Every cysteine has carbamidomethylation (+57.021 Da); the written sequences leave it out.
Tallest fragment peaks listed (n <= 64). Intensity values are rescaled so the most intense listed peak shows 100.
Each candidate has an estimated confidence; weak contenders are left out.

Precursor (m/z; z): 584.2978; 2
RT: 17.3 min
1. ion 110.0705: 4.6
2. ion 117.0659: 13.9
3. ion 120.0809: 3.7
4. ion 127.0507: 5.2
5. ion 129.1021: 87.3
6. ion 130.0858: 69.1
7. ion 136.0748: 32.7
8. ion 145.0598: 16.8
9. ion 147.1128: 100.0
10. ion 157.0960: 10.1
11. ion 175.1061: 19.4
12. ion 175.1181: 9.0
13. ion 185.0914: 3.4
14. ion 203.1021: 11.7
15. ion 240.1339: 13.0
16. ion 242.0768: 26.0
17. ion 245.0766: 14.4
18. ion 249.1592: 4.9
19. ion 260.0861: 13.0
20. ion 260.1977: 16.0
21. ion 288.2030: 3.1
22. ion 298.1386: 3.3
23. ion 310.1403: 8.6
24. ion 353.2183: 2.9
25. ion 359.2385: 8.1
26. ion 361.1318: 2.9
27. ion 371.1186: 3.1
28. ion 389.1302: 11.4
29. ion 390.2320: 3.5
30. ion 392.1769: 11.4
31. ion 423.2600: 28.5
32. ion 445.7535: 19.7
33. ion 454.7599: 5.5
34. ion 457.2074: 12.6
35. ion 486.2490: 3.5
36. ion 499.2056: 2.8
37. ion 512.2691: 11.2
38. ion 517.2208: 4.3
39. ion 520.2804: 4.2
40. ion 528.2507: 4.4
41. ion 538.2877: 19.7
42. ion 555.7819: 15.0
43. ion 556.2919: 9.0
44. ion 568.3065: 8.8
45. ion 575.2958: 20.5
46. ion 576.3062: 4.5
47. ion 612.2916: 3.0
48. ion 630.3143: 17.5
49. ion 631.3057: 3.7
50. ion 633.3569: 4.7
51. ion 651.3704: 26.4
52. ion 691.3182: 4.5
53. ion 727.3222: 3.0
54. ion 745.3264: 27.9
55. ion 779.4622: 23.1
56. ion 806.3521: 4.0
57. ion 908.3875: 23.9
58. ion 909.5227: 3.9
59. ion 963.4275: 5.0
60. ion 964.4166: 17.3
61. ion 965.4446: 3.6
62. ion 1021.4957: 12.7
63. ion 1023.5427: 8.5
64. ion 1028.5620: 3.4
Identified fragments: a2+ = 117.07, b2-H2O+ = 127.05, y1-H2O+ = 129.10, y1-NH3+ = 130.09, immonium Y = 136.07, b2+ = 145.06, y1+ = 147.11, b3-H2O+ = 242.08, internal-DE = 245.08, b3+ = 260.09, y2+ = 260.20, a4+ = 361.13, b4-H2O+ = 371.12, b4+ = 389.13, y6++ = 390.23, y3+ = 423.26, y7-H2O++ = 445.75, y7++ = 454.76, b5-H2O+ = 499.21, y8++ = 512.27, b5+ = 517.22, y4-H2O+ = 520.28, y4+ = 538.29, y9++ = 555.78, parent-H2O++ = 575.30, b6-H2O+ = 612.29, b6+ = 630.31, y5-H2O+ = 633.36, y5+ = 651.37, b7-H2O+ = 727.32, b7+ = 745.33, y6+ = 779.46, b8+ = 908.39, b9+ = 1021.50, y8+ = 1023.54
Matches:
1) GSDEKIDYLK - 0.99
PTMs: none
Calculated mass: 1166.5819 Da
Precursor error: -0.7 ppm
Share of listed intensity explained: 77%
Bonds covered: 9 of 9
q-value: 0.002
From protein: Putative NADP-dependent oxidoreductase YfmJ (yfmJ, O34812)
Location: 178-187
Precursor neutral mass: 1166.581 Da
Order not shown by the fragments: none

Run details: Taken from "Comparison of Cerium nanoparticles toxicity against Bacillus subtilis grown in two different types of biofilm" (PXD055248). The sample was taken from Bacillus subtilis. Conditions of this sample: strain: NCIB3610. Proteins were subjected to digestion with trypsin. Spectrometer: Q Exactive.